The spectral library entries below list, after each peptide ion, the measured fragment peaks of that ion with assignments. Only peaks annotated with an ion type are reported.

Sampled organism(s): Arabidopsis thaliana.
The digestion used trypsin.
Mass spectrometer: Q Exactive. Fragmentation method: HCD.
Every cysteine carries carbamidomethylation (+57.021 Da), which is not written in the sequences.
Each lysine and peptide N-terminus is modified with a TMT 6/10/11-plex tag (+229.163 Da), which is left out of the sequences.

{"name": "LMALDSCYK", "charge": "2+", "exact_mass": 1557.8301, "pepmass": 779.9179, "ms2": [[230.169, 10000, "intact tag"], [315.258, 1595, "a1"], [343.252, 2699, "b1"], [376.275, 2163, "y1"], [474.292, 1877, "b2"], [539.341, 759, "y2"], [545.326, 1614, "b3"], [658.416, 843, "b4"], [773.438, 2216, "b5"], [786.396, 2448, "y4"], [787.410, 598, "y4 iso1"], [860.475, 403, "b6"], [901.428, 1041, "y5"], [1014.512, 690, "y6"], [1085.534, 983, "y7"], [1216.586, 975, "y8"]]}
Confidence: high, 99%